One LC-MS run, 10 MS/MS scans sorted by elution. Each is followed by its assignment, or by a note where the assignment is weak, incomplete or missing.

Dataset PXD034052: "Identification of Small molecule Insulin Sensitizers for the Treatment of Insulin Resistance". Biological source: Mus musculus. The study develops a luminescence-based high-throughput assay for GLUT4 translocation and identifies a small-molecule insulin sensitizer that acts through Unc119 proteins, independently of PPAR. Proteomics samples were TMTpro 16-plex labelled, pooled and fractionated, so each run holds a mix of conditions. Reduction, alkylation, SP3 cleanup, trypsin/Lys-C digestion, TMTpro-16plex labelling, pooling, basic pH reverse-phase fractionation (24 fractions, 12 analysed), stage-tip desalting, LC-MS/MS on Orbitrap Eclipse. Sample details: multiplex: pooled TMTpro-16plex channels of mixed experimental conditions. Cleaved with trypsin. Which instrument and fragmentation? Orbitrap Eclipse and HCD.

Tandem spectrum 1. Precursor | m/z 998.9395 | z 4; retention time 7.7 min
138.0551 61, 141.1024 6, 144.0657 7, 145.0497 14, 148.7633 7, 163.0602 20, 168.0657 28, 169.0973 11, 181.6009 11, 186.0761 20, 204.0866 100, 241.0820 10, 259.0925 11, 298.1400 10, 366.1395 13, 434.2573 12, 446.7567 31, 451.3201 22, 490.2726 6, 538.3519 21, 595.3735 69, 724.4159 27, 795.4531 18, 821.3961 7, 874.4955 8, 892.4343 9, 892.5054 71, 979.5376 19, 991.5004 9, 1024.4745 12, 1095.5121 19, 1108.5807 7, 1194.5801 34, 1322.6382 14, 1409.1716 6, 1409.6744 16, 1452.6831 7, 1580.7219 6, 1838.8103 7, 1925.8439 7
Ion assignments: nothing assigned
What it could be: unknown

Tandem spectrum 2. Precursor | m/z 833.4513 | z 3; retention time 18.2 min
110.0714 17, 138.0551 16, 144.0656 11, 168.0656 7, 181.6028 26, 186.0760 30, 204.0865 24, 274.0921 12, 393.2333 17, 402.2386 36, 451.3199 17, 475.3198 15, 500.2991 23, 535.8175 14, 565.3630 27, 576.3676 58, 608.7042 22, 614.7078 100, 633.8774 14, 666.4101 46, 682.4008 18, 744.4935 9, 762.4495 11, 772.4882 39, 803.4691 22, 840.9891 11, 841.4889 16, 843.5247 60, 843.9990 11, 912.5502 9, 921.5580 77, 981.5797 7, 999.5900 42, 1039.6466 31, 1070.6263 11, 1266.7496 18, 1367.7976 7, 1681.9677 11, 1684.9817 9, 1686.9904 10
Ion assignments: 451.3199 = y1+ +K(+304.21); 565.3630 = y2+ +N; 666.4101 = y3+ +T; 803.4691 = y4+ +H; 402.2386 = y4++; 999.5900 = y6+ +PV; 500.2991 = y6++; 1070.6263 = y7+ +A; 535.8175 = y7++; 1266.7496 = y9+ +PV; 633.8774 = y9++; 1367.7976 = y10+ +T; 475.3198 = b2+ +(+304.21)-GL; 576.3676 = b3+ +T; 772.4882 = b5+ +PV; 843.5247 = b6+ +A; 1039.6466 = b8+ +PV; 393.2333 = y4-H2O++; 981.5797 = y6-H2O+; 744.4935 = a5+; 138.0551 = HexNAc fragment oxonium; 144.0656 = HexNAc fragment oxonium; 168.0656 = HexNAc-2H2O oxonium; 186.0760 = HexNAc-H2O oxonium; 204.0865 = HexNAc oxonium; 274.0921 = NeuAc-H2O oxonium; 614.7078 = Y0+++; 682.4008 = Y1+++; 921.5580 = Y0++; 110.0714 = imm(H)
What it could be:
  (+304.21)-GLTPVAPVHTNK(+304.21) with O-linked sugar of composition HexNAc1Hex1NeuAc1 (+656.228 Da); the site is not settled - 90%

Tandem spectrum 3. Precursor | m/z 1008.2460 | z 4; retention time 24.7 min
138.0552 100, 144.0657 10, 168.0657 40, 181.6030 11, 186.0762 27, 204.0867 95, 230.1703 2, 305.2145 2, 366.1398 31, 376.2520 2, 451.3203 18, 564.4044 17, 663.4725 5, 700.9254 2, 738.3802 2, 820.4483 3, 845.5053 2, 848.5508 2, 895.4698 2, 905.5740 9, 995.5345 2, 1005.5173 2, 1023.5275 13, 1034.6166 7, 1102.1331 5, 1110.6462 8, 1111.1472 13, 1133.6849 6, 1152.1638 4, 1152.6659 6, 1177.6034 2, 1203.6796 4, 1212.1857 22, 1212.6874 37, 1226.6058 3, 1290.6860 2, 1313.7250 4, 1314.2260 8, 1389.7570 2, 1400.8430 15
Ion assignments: 451.3203 = y1+ +K(+304.21); 564.4044 = y2+ +L; 663.4725 = y3+ +V; 848.5508 = y5+ +GQ; 905.5740 = y6+ +G; 1034.6166 = y7+ +E; 1133.6849 = y8+ +V; 1400.8430 = y11+ +PGI; 700.9254 = y11++; 376.2520 = b1+ +(+304.21)-A; 820.4483 = b5+; 138.0552 = HexNAc fragment oxonium; 144.0657 = HexNAc fragment oxonium; 168.0657 = HexNAc-2H2O oxonium; 186.0762 = HexNAc-H2O oxonium; 204.0867 = HexNAc oxonium; 366.1398 = HexHexNAc oxonium; 1110.6462 = Y0++; 1212.1857 = Y1++; 1313.7250 = Y2++; 305.2145 = intact tag; 1111.1472 = Y0++ isotope; 1212.6874 = Y1++ isotope; 1314.2260 = Y2++ isotope
What it could be:
  (+304.21)-ANTTQPGIVEGGQVLK(+304.21) plus an N-glycan near 1810 Da; its composition is open - 90%

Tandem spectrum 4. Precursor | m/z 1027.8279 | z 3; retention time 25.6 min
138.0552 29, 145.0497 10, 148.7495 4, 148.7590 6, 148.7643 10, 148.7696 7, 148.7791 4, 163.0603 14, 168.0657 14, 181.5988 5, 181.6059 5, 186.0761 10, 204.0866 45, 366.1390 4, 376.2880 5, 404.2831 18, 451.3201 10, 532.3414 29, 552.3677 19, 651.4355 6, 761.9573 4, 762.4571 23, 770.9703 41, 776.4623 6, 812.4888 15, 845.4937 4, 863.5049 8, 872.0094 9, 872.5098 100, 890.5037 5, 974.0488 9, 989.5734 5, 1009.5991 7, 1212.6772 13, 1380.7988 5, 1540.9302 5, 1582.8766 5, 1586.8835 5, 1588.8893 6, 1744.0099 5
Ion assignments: 451.3201 = y1+ +K(+304.21); 552.3677 = y2+ +T; 651.4355 = y3+ +V; 1009.5991 = y6+ +PFN; 404.2831 = b1+ +(+304.21)-V; 532.3414 = b2+ +Q; 776.4623 = b4+ +PF; 890.5037 = b5+ +N; 989.5734 = b6+ +V; 376.2880 = a1+; 138.0552 = HexNAc fragment oxonium; 168.0657 = HexNAc-2H2O oxonium; 186.0761 = HexNAc-H2O oxonium; 204.0866 = HexNAc oxonium; 366.1390 = HexHexNAc oxonium; 770.9703 = Y0++; 974.0488 = Y2++; 1540.9302 = Y0+; 1744.0099 = Y1+
What it could be:
  (+304.21)-VQPFN(+1540.53)VTK(+304.21) - 90%

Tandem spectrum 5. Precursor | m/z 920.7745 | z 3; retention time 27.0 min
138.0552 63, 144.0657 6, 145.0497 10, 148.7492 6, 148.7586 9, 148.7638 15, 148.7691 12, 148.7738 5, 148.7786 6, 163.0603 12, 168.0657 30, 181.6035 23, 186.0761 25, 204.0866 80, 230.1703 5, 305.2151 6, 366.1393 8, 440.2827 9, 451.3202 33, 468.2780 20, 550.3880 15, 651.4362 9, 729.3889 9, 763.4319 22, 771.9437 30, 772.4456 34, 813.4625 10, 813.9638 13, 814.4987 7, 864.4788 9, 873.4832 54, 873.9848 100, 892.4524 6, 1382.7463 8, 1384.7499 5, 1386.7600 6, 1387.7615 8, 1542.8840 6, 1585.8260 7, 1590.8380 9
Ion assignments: 451.3202 = y1+ +K(+304.21); 550.3880 = y2+ +V; 651.4362 = y3+ +T; 814.4987 = y4+ +Y; 468.2780 = b1+ +(+304.21)-Y; 729.3889 = b3+ +FN; 892.4524 = b4+ +Y; 440.2827 = a1+; 138.0552 = HexNAc fragment oxonium; 144.0657 = HexNAc fragment oxonium; 168.0657 = HexNAc-2H2O oxonium; 186.0761 = HexNAc-H2O oxonium; 204.0866 = HexNAc oxonium; 366.1393 = HexHexNAc oxonium; 771.9437 = Y0++; 873.4832 = Y1++; 1542.8840 = Y0+; 305.2151 = intact tag; 772.4456 = Y0++ isotope; 873.9848 = Y1++ isotope
What it could be:
  (+304.21)-YFN(+1216.42)YTVK(+304.21) at M+1 - 90%

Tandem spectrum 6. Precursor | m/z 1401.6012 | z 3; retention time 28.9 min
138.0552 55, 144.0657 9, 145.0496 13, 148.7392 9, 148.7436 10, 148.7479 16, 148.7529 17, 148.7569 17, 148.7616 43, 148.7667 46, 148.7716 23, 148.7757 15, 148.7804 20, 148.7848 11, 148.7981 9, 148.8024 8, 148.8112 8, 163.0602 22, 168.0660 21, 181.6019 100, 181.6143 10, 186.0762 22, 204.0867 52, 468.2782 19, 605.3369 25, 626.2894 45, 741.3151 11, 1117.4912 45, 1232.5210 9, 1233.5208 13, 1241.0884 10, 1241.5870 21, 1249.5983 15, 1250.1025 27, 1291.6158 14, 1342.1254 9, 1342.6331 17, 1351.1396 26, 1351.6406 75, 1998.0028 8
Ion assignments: 626.2894 = y5+; 741.3151 = y6+ +D; 1117.4912 = y10+; 1232.5210 = y11+ +D; 468.2782 = b1+ +(+304.21)-Y; 605.3369 = b2+ +H; 138.0552 = HexNAc fragment oxonium; 144.0657 = HexNAc fragment oxonium; 168.0660 = HexNAc-2H2O oxonium; 186.0762 = HexNAc-H2O oxonium; 204.0867 = HexNAc oxonium; 1249.5983 = Y0++; 1351.1396 = Y1++; 1233.5208 = y11+ isotope; 1250.1025 = Y0++ isotope; 1351.6406 = Y1++ isotope
What it could be:
  (+304.21)-YHYN(+1702.58)GTLLDGTAFDNSYSR at M+2 - 90%

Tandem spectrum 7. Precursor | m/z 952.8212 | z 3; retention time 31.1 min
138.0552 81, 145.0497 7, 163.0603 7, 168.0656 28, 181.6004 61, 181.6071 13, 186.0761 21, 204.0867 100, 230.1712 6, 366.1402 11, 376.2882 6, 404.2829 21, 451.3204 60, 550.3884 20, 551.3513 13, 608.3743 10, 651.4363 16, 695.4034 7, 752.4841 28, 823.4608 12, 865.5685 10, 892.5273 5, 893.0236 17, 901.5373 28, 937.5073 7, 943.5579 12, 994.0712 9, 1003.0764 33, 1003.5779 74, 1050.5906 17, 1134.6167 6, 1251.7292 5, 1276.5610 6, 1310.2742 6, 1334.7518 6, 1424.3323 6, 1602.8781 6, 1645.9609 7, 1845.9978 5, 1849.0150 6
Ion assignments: 451.3204 = y1+ +K(+304.21); 550.3884 = y2+ +V; 651.4363 = y3+ +T; 752.4841 = y4+ +T; 865.5685 = y5+ +L; 1251.7292 = y9+; 404.2829 = b1+ +(+304.21)-V; 551.3513 = b2+ +F; 608.3743 = b3+ +G; 695.4034 = b4+ +S; 823.4608 = b5+ +Q; 937.5073 = b6+ +N; 1050.5906 = b7+ +L; 1134.6167 = b8-NH3+; 376.2882 = a1+; 138.0552 = HexNAc fragment oxonium; 168.0656 = HexNAc-2H2O oxonium; 186.0761 = HexNAc-H2O oxonium; 204.0867 = HexNAc oxonium; 366.1402 = HexHexNAc oxonium; 901.5373 = Y0++; 1003.0764 = Y1++; 1003.5779 = Y1++ isotope
What it could be:
  (+304.21)-VFGSQN(+1054.37)LTTVK(+304.21) - 90%

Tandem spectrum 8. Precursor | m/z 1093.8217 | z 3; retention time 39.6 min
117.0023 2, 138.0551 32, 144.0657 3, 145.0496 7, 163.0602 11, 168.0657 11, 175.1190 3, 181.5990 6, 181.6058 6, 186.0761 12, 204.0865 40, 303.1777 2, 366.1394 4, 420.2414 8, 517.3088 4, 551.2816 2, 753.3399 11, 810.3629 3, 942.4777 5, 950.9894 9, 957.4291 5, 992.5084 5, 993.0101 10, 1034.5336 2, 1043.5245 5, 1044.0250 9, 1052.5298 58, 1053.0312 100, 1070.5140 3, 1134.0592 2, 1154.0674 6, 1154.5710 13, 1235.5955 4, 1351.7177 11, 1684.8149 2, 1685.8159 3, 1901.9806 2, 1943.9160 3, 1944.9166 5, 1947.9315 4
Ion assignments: 175.1190 = y1+ +R; 303.1777 = y2+ +Q; 517.3088 = y4+ +TI; 420.2414 = b1+ +(+304.21)-D; 551.2816 = b2+ +M; 753.3399 = b4+ +SD; 810.3629 = b5+ +G; 957.4291 = b6+ +F; 1070.5140 = b7+ +I; 138.0551 = HexNAc fragment oxonium; 144.0657 = HexNAc fragment oxonium; 168.0657 = HexNAc-2H2O oxonium; 186.0761 = HexNAc-H2O oxonium; 204.0865 = HexNAc oxonium; 366.1394 = HexHexNAc oxonium; 950.9894 = Y0++; 1052.5298 = Y1++; 1154.0674 = Y2++; 1053.0312 = Y1++ isotope; 1154.5710 = Y2++ isotope
What it could be:
  (+304.21)-DMSDGFISN(+1378.48)LTIQR - 90%

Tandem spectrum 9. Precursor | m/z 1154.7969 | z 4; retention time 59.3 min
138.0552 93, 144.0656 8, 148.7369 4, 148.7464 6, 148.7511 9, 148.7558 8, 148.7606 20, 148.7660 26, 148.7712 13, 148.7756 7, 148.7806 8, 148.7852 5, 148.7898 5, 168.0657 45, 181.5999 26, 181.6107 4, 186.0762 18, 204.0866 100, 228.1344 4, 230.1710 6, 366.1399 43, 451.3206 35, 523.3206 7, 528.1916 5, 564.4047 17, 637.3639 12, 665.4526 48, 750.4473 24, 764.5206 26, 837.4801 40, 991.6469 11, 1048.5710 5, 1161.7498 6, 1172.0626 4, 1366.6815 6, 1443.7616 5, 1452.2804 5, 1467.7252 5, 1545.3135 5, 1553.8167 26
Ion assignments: 451.3206 = y1+ +K(+304.21); 564.4047 = y2+ +L; 665.4526 = y3+ +T; 764.5206 = y4+ +V; 991.6469 = y6+ +NL; 1161.7498 = y8+ +GI; 523.3206 = b2+ +(+304.21)-AF; 637.3639 = b3+ +N; 750.4473 = b4+ +I; 837.4801 = b5+ +S; 1048.5710 = b7+ +PN; 138.0552 = HexNAc fragment oxonium; 144.0656 = HexNAc fragment oxonium; 168.0657 = HexNAc-2H2O oxonium; 186.0762 = HexNAc-H2O oxonium; 204.0866 = HexNAc oxonium; 366.1399 = HexHexNAc oxonium; 528.1916 = Hex2HexNAc oxonium; 1452.2804 = Y0++; 1553.8167 = Y1++; 228.1344 = int. NI
What it could be:
  (+304.21)-AFNISPNDTSSGSC(+57.02)GINLVTLK(+304.21), glycosylated (about 1712 Da of glycan, composition uncertain), taking the precursor as the M+1 isotope peak - 90%

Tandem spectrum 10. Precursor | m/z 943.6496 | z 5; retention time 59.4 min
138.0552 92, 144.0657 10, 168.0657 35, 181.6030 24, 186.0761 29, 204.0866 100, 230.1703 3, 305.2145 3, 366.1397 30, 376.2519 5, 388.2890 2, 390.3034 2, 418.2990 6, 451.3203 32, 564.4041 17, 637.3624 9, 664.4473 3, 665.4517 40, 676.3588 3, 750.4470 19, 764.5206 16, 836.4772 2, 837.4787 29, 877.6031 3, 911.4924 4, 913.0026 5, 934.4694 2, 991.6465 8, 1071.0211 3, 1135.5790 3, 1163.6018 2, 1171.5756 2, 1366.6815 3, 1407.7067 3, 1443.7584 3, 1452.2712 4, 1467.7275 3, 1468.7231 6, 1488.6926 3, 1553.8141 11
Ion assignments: 451.3203 = y1+ +K(+304.21); 564.4041 = y2+ +L; 665.4517 = y3+ +T; 764.5206 = y4+ +V; 877.6031 = y5+ +L; 991.6465 = y6+ +N; 376.2519 = b1+ +(+304.21)-A; 637.3624 = b3+ +FN; 750.4470 = b4+ +I; 837.4787 = b5+ +S; 1163.6018 = b8+ +PND; 138.0552 = HexNAc fragment oxonium; 144.0657 = HexNAc fragment oxonium; 168.0657 = HexNAc-2H2O oxonium; 186.0761 = HexNAc-H2O oxonium; 204.0866 = HexNAc oxonium; 366.1397 = HexHexNAc oxonium; 1452.2712 = Y0++; 1553.8141 = Y1++; 305.2145 = intact tag
What it could be:
  (+304.21)-AFNISPNDTSSGSC(+57.02)GINLVTLK(+304.21), glycosylated (about 1810 Da of glycan, composition uncertain), taking the precursor as the M+1 isotope peak - 90%